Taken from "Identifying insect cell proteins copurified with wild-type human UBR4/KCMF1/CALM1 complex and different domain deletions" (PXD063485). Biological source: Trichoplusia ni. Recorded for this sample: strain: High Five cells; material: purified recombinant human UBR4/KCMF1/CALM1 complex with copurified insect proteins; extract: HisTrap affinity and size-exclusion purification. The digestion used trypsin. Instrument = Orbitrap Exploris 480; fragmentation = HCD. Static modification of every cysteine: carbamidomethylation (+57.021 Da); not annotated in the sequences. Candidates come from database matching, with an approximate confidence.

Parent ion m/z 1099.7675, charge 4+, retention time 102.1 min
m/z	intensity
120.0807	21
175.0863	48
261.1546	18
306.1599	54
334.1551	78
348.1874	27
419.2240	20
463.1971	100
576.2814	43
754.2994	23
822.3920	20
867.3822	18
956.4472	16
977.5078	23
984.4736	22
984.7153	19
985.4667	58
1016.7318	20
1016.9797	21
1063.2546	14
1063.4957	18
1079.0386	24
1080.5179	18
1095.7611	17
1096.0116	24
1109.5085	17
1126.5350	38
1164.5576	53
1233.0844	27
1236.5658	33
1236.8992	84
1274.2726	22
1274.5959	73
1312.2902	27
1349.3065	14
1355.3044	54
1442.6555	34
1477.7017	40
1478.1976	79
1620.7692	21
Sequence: FWEIISDEHGIDPTGAYHGDSDLQLERINVYYNEASGGK [0.90]
Elemental formula: C195H283N51O66
Calculated mass: 4395.0356 Da
Mass error: +1.2 ppm
Explained intensity: 60%
Bond coverage: 12 of 38
Measured neutral mass: 4395.041 Da
Stretches of unproven order: F1-W2, S6-H9, G10-D12, P13-Y17, G19-D22, L23-E34, G37-K39
Identified fragments:
463.1971 → b_3
1236.8992 → y_34+++ iso1
1478.1976 → y_27++ iso1
334.1551 → b_2
985.4667 → y_27+++
306.1599 → a_2
1164.5576 → y_21++
576.2814 → b_4
1477.7017 → y_27++
1442.6555 → b_12
1236.5658 → y_34+++
348.1874 → y_4
1233.0844 → y_22++
977.5078 → y_17++
120.0807 → immonium F
822.3920 → y_22+++
419.2240 → y_5
1080.5179 → y_30+++
261.1546 → y_3